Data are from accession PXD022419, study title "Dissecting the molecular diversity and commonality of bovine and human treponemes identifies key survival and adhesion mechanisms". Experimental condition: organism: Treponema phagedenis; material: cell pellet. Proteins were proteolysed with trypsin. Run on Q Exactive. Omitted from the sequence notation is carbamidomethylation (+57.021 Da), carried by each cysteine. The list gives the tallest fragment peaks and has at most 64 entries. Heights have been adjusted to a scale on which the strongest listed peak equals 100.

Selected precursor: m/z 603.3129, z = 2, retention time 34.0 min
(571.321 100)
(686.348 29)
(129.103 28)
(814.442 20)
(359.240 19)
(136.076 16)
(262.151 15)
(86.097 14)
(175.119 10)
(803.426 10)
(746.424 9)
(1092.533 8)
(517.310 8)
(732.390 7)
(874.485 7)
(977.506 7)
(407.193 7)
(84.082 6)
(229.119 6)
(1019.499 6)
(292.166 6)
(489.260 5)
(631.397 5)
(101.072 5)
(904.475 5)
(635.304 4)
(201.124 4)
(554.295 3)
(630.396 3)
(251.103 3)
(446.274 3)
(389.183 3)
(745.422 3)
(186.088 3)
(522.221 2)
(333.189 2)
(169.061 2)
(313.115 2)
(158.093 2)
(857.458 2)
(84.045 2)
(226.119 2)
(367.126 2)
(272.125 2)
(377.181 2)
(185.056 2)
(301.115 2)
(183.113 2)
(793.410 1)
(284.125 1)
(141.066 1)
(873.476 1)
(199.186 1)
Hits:
* IDYKDPDALR | very strong, 99%
Modified residues: none
Molecular formula: C53H84N14O18
Precursor error: +2.0 ppm
Share of listed intensity explained: 64%
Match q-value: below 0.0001
Protein match: Small ribosomal subunit protein bS18 (rpsR, A0A0B7GW71)
Residues: 49-58
Stretches of unproven order: P6-D7, A8-L9
Explained peaks: 84.08 imm. K-NH3; 86.10 imm. L/I; 136.08 imm. Y; 158.09 y1-NH3; 175.12 y1; 201.12 a2; 229.12 b2; 284.13 PDA internal; 292.17 YK internal; 359.24 y3; 407.19 DYK internal; 489.26 y8++; 522.22 DYKD internal; 554.30 y5-NH3; 571.32 y5; 635.30 b5; 686.35 y6; 814.44 y7; 977.51 y8; 1092.53 y9
Likely co-fragmented peptide: DSQQDIALASR, 2+, precursor 602.30. Ions: 262.15 y2; 333.19 y3; 446.27 y4; 517.31 y5; 630.40 y6; 745.42 y7; 873.48 y8